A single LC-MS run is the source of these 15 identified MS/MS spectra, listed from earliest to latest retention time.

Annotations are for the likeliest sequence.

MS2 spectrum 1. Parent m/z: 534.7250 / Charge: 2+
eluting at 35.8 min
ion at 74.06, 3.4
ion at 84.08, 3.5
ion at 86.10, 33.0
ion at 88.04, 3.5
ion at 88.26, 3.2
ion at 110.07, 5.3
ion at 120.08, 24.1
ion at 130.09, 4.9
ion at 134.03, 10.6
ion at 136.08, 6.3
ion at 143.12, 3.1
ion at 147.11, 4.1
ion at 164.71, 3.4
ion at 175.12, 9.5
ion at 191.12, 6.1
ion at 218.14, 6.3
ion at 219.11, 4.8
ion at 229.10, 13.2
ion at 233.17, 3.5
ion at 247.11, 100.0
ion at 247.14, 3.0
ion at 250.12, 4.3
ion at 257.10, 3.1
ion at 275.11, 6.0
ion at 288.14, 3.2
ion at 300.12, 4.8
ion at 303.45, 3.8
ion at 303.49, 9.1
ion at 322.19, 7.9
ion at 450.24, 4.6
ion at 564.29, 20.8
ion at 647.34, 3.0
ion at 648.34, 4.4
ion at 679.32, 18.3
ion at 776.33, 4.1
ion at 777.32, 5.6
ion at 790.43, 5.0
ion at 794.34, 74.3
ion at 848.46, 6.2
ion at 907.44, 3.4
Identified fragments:
  175.12 y1
  322.19 y2
  450.24 y3
  564.29 y4
  679.32 y5
  794.34 y6
  275.11 b2
  776.33 y6-H2O
  777.32 y6-NH3
  257.10 b2-H2O
  134.03 a1
  247.11 a2
  86.10 imm L/I
  88.04 imm D
  120.08 imm F
Sequences that fit:
1) C[+58.0055]LDDNQFR, 0.90
Observed mass: 1067.435 Da

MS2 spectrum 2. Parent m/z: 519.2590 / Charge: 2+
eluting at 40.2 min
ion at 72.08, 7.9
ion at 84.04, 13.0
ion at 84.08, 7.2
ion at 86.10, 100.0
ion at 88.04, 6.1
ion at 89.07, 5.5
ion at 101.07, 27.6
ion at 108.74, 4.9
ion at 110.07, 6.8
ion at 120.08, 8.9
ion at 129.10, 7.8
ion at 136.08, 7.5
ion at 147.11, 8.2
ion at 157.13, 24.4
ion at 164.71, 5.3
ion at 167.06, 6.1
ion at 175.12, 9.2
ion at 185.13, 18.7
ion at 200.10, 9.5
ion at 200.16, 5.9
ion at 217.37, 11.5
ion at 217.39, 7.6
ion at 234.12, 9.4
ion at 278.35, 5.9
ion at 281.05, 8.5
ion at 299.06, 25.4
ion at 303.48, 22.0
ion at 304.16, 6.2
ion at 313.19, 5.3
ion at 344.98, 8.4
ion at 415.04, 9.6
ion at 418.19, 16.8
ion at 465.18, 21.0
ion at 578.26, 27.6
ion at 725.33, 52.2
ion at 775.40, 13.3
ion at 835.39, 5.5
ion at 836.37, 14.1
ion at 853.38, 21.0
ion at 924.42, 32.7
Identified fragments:
  175.12 y1
  304.16 y2
  465.18 y3
  578.26 y4
  725.33 y5
  853.38 y6
  924.42 y7
  185.13 b2
  313.19 b3
  835.39 y6-H2O
  836.37 y6-NH3
  418.19 y6-H2O²⁺
  157.13 a2
  200.10 internal AQ
  84.04 imm E-H2O
  86.10 imm L/I
  101.07 imm Q
  120.08 imm F
Sequences that fit:
1) IAQFIC[+58.0055]ER, 0.90
Observed mass: 1036.503 Da

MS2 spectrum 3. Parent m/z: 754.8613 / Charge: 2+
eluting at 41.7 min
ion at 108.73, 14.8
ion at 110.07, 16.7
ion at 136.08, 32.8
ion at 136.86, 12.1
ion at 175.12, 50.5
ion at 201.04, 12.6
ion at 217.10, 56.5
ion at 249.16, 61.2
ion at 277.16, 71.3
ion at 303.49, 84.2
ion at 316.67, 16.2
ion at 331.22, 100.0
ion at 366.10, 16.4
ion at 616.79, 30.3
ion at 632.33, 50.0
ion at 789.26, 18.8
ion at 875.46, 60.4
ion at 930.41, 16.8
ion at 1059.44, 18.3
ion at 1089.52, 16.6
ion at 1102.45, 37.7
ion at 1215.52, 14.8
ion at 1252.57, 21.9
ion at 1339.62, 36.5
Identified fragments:
  175.12 y1
  331.22 y2
  632.33 y4
  616.79 y10²⁺
  277.16 b2
  1102.45 y9-NH3
  249.16 a2
  136.08 imm Y
Sequences that fit:
1) YLIEEGGDWDRR, 0.90
Calculated monoisotopic mass: 1507.7056 Da
Observed mass: 1507.708 Da

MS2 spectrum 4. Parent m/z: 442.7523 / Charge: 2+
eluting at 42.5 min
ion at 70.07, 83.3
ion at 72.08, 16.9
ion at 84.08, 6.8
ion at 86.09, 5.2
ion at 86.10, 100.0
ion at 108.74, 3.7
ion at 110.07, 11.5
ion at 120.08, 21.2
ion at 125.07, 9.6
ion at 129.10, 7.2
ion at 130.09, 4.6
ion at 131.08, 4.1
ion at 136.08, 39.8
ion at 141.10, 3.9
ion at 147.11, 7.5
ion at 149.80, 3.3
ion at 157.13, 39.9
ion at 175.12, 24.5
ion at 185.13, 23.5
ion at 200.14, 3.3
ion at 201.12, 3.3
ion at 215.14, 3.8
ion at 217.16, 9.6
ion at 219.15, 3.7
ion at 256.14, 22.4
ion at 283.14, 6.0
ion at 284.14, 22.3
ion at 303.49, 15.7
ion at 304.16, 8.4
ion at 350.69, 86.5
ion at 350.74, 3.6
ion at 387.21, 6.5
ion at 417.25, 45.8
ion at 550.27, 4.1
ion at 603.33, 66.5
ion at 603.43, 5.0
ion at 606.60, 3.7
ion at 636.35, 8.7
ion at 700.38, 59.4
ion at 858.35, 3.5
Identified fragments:
  175.12 y1
  304.16 y2
  417.25 y3
  603.33 y4
  700.38 y5
  350.69 y5²⁺
  185.13 b2
  157.13 a2
  256.14 internal PW-CO
  284.14 internal PW
  70.07 imm P
  86.10 imm L/I
Sequences that fit:
1) IAPWLER, 0.99
Calculated monoisotopic mass: 883.4916 Da
Observed mass: 883.490 Da

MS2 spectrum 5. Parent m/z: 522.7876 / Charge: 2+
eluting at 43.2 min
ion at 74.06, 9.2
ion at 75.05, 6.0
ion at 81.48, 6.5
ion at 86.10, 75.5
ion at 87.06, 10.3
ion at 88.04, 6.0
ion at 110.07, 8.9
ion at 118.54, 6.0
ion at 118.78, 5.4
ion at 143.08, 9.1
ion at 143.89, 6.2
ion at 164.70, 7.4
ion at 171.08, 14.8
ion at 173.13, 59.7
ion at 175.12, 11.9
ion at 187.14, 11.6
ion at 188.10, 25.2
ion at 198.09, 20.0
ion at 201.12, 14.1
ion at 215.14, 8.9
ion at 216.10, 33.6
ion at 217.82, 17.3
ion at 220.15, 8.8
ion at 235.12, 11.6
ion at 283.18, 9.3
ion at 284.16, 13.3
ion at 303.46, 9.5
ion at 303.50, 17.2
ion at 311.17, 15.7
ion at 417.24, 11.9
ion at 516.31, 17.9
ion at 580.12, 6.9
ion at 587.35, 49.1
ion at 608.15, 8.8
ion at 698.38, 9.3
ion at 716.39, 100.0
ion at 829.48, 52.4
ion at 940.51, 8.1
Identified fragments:
  175.12 y1
  417.24 y3
  516.31 y4
  587.35 y5
  716.39 y6
  829.48 y7
  216.10 b2
  698.38 y6-H2O
  198.09 b2-H2O
  311.17 b3-H2O
  87.06 a1
  188.10 a2
  187.14 internal TI-CO
  215.14 internal TI
  74.06 imm T
  86.10 imm L/I
Sequences that fit:
1) NTIEAVLER, 0.99
Calculated monoisotopic mass: 1043.5611 Da
Observed mass: 1043.561 Da

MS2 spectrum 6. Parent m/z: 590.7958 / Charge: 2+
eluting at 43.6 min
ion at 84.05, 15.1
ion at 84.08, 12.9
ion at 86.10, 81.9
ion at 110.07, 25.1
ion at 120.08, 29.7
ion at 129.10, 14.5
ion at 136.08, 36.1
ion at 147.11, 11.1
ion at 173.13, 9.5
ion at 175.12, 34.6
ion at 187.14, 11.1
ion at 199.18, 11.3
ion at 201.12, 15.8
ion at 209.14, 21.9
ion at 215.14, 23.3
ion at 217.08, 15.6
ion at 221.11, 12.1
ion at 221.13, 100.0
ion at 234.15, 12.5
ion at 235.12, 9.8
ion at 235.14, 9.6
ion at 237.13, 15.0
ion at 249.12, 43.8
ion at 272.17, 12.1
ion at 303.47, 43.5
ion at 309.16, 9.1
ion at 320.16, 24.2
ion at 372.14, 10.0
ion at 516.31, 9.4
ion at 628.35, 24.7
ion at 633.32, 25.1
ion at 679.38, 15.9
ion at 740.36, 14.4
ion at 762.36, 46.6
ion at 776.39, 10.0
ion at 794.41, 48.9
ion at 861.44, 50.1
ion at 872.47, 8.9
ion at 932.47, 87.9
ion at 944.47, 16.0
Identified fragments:
  175.12 y1
  633.32 y5
  762.36 y6
  861.44 y7
  932.47 y8
  249.12 b2
  320.16 b3
  221.13 a2
  217.08 internal ES
  84.05 imm E-H2O
  86.10 imm L/I
  120.08 imm F
Sequences that fit:
1) TFAVESELER, 0.99
Calculated monoisotopic mass: 1179.5772 Da
Observed mass: 1179.577 Da

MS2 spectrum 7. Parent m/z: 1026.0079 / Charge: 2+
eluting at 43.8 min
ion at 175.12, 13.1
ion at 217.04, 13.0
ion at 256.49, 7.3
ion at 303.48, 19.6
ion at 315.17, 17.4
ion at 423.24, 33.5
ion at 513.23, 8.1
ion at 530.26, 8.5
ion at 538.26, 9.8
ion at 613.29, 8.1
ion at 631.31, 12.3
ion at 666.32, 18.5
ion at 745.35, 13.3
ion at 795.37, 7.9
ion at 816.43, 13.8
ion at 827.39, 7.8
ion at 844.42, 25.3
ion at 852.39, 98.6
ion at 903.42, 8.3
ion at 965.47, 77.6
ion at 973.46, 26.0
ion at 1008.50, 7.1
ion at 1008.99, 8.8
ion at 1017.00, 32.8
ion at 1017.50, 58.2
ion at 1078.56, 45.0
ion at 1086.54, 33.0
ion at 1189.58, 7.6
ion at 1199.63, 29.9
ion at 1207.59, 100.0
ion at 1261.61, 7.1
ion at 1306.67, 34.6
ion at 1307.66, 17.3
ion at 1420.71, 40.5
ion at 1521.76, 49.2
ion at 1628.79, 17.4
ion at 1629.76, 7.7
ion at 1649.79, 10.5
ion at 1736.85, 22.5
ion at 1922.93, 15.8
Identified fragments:
  175.12 y1
  423.24 y3
  538.26 y4
  666.32 y5
  795.37 y6
  852.39 y7
  965.47 y8
  1078.56 y9
  1207.59 y10
  1306.67 y11
  1420.71 y12
  1521.76 y13
  1736.85 y15
  1922.93 y17
  315.17 b3
  530.26 b5
  631.31 b6
  745.35 b7
  844.42 b8
  973.46 b9
  1086.54 b10
  1199.63 b11
  1628.79 b15
  1189.58 y10-H2O
  513.23 b5-NH3
  613.29 b6-H2O
  827.39 b8-NH3
  816.43 a8
  1017.00 precursor-H2O²⁺
  1017.50 precursor-NH3²⁺
Sequences that fit:
1) KGESQTNVEIIGEQDFTR, 0.99
Calculated monoisotopic mass: 2049.9967 Da
Observed mass: 2050.001 Da

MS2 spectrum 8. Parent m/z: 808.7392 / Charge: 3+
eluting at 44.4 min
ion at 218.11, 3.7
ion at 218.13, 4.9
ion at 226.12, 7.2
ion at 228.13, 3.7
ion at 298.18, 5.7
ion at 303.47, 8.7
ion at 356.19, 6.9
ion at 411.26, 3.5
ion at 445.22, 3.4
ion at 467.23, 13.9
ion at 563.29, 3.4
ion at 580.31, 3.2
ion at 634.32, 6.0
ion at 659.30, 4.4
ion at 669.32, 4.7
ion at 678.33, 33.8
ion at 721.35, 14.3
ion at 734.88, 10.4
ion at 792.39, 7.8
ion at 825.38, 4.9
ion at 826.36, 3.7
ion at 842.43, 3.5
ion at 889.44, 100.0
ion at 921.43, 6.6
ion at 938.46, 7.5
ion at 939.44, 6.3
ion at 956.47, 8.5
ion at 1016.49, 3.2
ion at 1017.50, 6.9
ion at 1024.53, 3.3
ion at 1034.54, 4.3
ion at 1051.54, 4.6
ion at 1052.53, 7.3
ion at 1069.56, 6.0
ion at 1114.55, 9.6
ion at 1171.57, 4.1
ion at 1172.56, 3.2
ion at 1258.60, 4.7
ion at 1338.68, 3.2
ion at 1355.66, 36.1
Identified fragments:
  563.29 y5
  634.32 y6
  721.35 y7
  792.39 y8
  889.44 y9
  445.22 y9²⁺
  1017.50 y10
  1114.55 y11
  1171.57 y12
  1258.60 y13
  1355.66 y14
  678.33 y14²⁺
  734.88 y15²⁺
  1034.54 y21²⁺
  228.13 b2
  659.30 b6
  956.47 b9
  1069.56 b10
  669.32 y14-H2O²⁺
  825.38 b8-H2O
  826.36 b8-NH3
  938.46 b9-H2O
  939.44 b9-NH3
  1051.54 b10-H2O
  1052.53 b10-NH3
  226.12 internal PQ
  298.18 internal PSL
  411.26 internal PSLI
  467.23 internal PSGPQ
Sequences that fit:
1) LNESTNPSLIPSGPQPASATSAER, 0.99
Calculated monoisotopic mass: 2423.1928 Da
Observed mass: 2423.196 Da

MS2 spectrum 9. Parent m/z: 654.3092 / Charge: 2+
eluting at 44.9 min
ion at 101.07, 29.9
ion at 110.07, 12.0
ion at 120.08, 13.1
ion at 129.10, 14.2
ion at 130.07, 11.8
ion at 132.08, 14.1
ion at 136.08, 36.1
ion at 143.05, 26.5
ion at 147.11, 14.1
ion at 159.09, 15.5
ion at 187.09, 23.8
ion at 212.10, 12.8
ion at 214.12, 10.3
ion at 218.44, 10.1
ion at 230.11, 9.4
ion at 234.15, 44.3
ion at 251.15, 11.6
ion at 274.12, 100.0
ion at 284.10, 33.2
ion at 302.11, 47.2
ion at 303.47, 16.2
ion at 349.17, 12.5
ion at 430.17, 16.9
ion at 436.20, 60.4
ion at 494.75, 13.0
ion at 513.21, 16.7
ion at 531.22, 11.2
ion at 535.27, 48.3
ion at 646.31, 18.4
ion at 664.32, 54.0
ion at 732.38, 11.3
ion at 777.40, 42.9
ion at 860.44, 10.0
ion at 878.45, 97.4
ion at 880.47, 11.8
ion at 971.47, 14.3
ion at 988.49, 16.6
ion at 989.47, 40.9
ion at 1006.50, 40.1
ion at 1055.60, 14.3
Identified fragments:
  147.11 y1
  234.15 y2
  349.17 y3
  436.20 y4
  535.27 y5
  664.32 y6
  777.40 y7
  878.45 y8
  1006.50 y9
  302.11 b2
  430.17 b3
  531.22 b4
  129.10 y1-H2O
  646.31 y6-H2O
  860.44 y8-H2O
  988.49 y9-H2O
  989.47 y9-NH3
  494.75 y9-H2O²⁺
  284.10 b2-H2O
  513.21 b4-H2O
  274.12 a2
  212.10 internal QT-H2O
  230.11 internal QT
  101.07 imm Q
  159.09 imm W
Sequences that fit:
1) DWQTLEVSDSK, 0.99
Calculated monoisotopic mass: 1306.6041 Da
Observed mass: 1306.604 Da

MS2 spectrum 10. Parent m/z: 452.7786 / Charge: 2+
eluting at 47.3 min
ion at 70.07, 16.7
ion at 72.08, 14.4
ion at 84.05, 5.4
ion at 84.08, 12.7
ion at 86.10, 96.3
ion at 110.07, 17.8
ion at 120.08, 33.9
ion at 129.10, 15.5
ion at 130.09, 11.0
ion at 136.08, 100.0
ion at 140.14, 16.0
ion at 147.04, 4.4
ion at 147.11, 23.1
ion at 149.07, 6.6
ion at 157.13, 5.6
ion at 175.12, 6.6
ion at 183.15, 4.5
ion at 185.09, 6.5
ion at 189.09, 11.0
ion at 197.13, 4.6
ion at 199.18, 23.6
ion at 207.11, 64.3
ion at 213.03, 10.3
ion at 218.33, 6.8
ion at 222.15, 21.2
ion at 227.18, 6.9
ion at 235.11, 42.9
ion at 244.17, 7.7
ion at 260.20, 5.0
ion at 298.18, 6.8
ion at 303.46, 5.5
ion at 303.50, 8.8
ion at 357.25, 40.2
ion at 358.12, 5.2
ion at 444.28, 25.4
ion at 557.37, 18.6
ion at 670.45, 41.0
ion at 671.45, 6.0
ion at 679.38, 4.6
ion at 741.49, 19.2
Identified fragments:
  147.11 y1
  260.20 y2
  357.25 y3
  444.28 y4
  557.37 y5
  670.45 y6
  741.49 y7
  235.11 b2
  129.10 y1-H2O
  130.09 y1-NH3
  207.11 a2
  185.09 internal SP
  199.18 internal LL-CO
  227.18 internal LL
  298.18 internal LSP
  70.07 imm P
  84.08 imm K-NH3
  86.10 imm L/I
  136.08 imm Y
Sequences that fit:
1) YALLSPLK, 0.99
Calculated monoisotopic mass: 903.5430 Da
Observed mass: 903.543 Da

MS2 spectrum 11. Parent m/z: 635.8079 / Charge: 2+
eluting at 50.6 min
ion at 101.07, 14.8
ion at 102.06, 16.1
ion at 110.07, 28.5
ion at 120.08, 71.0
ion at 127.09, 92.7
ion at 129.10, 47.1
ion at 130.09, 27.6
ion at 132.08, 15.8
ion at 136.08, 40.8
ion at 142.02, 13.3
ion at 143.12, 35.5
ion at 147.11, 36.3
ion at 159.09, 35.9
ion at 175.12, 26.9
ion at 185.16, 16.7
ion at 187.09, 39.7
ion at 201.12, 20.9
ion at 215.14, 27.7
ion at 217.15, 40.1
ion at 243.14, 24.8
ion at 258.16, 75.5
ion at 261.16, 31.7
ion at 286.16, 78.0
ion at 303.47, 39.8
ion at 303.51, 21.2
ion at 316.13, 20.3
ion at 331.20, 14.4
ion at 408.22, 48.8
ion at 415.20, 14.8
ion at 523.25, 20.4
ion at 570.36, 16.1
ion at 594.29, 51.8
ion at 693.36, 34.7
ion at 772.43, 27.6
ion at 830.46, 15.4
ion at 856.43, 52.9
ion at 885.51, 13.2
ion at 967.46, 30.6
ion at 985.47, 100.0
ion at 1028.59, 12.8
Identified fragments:
  147.11 y1
  261.16 y2
  408.22 y3
  523.25 y4
  594.29 y5
  693.36 y6
  856.43 y7
  985.47 y8
  286.16 b2
  415.20 b3
  129.10 y1-H2O
  130.09 y1-NH3
  967.46 y8-H2O
  258.16 a2
  316.13 internal WE
  102.06 imm E
  120.08 imm F
  136.08 imm Y
  159.09 imm W
Sequences that fit:
1) VWEYVADFNK, 0.99
Calculated monoisotopic mass: 1269.6030 Da
Observed mass: 1269.601 Da

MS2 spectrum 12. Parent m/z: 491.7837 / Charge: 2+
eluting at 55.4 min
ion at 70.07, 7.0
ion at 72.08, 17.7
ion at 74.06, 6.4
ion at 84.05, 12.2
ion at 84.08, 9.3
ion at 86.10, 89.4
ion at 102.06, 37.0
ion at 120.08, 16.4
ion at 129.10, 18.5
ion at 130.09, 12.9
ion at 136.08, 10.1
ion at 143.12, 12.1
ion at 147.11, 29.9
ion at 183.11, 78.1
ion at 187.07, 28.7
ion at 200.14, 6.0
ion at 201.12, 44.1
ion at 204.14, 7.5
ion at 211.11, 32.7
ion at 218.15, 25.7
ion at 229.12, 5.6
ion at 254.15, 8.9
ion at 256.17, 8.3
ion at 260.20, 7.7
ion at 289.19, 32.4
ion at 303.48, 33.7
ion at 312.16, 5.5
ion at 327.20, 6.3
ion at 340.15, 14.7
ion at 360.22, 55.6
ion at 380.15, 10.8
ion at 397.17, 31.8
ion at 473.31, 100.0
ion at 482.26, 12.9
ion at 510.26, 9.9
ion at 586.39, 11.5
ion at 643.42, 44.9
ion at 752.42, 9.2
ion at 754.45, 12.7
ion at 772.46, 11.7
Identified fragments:
  147.11 y1
  218.15 y2
  289.19 y3
  360.22 y4
  473.31 y5
  586.39 y6
  643.42 y7
  772.46 y8
  211.11 b2
  340.15 b3
  397.17 b4
  510.26 b5
  129.10 y1-H2O
  130.09 y1-NH3
  200.14 y2-H2O
  201.12 y2-NH3
  754.45 y8-H2O
  380.15 b4-NH3
  84.05 a1
  183.11 a2
  312.16 a3
  482.26 a5
  187.07 internal EG
  229.12 internal VE
  256.17 internal LAA
  327.20 internal LAAA
  72.08 imm V
  84.08 imm K-NH3
  86.10 imm L/I
  102.06 imm E
Sequences that fit:
1) [Gln->pyro-Glu]-QVEGILAAAK, 0.99
Calculated monoisotopic mass: 981.5495 Da
Observed mass: 981.553 Da

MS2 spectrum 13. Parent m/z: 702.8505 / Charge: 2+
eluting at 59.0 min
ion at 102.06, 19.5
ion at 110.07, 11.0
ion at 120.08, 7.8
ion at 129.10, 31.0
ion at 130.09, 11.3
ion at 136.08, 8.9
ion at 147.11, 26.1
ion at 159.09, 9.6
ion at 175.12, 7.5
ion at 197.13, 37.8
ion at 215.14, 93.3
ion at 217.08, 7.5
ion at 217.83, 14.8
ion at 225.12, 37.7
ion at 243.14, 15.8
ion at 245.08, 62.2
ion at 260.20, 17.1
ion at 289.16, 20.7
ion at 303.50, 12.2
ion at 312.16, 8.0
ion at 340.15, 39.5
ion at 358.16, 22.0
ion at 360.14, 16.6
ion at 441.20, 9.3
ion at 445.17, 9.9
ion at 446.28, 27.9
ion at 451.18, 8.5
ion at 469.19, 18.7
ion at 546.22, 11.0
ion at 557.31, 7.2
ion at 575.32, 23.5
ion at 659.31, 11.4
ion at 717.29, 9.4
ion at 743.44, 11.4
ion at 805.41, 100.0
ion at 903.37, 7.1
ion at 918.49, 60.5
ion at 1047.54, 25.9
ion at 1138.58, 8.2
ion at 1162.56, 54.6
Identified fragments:
  147.11 y1
  260.20 y2
  446.28 y3
  575.32 y4
  805.41 y6
  918.49 y7
  1047.54 y8
  1162.56 y9
  243.14 b2
  358.16 b3
  129.10 y1-H2O
  130.09 y1-NH3
  557.31 y4-H2O
  225.12 b2-H2O
  340.15 b3-H2O
  469.19 b4-H2O
  102.06 a1
  215.14 a2
  217.08 internal DE-CO
  245.08 internal DE
  360.14 internal TEE
  445.17 internal EEW
  546.22 internal TEEW
  159.09 imm W
Sequences that fit:
1) ELDELTEEWLK, 0.99
Calculated monoisotopic mass: 1403.6820 Da
Observed mass: 1403.686 Da

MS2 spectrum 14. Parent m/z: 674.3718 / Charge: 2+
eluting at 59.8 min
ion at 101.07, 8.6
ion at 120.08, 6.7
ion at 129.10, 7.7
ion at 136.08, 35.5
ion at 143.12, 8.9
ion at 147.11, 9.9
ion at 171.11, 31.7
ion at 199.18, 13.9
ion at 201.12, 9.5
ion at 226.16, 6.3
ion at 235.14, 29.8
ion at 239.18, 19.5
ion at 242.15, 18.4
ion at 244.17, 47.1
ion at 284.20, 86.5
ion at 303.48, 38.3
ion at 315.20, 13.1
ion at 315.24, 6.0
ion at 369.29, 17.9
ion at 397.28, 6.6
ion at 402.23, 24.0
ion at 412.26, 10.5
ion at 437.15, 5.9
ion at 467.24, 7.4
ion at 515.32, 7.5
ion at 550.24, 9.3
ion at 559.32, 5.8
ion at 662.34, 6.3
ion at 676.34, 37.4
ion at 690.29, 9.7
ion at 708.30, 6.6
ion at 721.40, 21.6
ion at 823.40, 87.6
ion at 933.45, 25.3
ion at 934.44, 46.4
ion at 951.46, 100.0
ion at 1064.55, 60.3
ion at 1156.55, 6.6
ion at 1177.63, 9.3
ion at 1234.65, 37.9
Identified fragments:
  147.11 y1
  244.17 y2
  315.20 y3
  402.23 y4
  515.32 y5
  676.34 y6
  823.40 y7
  951.46 y8
  1064.55 y9
  1177.63 y10
  1234.65 y11
  171.11 b2
  284.20 b3
  397.28 b4
  129.10 y1-H2O
  226.16 y2-H2O
  933.45 y8-H2O
  934.44 y8-NH3
  467.24 y8-H2O²⁺
  143.12 a2
  369.29 a4
  201.12 internal IS
  242.15 internal IQ
  412.26 internal GLIQ
  437.15 internal QFC[+58.0055]
  101.07 imm Q
  120.08 imm F
Sequences that fit:
1) IGLIQFC[+58.0055]ISAPK, 0.90
Observed mass: 1346.729 Da

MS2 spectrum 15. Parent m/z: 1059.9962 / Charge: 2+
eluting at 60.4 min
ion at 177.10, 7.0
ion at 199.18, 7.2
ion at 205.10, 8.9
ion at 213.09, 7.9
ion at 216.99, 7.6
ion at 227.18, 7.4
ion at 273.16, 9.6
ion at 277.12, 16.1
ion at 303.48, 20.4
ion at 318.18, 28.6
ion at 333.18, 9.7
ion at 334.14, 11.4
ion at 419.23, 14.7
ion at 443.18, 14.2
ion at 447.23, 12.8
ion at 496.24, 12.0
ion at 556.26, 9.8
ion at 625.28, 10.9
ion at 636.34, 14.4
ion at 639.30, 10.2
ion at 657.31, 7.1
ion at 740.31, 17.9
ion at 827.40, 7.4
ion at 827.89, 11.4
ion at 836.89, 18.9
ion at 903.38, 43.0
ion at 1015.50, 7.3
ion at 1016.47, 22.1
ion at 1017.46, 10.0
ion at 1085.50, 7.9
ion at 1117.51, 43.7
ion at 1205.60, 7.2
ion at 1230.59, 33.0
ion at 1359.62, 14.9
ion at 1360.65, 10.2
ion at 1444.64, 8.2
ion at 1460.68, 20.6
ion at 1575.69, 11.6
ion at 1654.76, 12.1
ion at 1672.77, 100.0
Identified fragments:
  333.18 y3
  496.24 y4
  625.28 y5
  740.31 y6
  903.38 y7
  1016.47 y8
  1117.51 y9
  1230.59 y10
  1359.62 y11
  1460.68 y12
  1575.69 y13
  1672.77 y14
  836.89 y14²⁺
  318.18 b3
  447.23 b4
  1654.76 y14-H2O
  827.89 y14-H2O²⁺
  1085.50 b10-H2O
  419.23 a4
  177.10 internal GF-CO
  205.10 internal GF
  213.09 internal PD
  277.12 internal FE
  334.14 internal GFE
  443.18 internal EPDT
  556.26 internal PDTEL
  657.31 internal PDTELT
Sequences that fit:
1) LGFEPDTELTIYDEYADK, 0.99
Calculated monoisotopic mass: 2117.9681 Da
Observed mass: 2117.978 Da

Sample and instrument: Organism(s): Drosophila melanogaster. Proteins were subjected to digestion with trypsin. MS2 spectra: HCD, acquired on Q Exactive HF.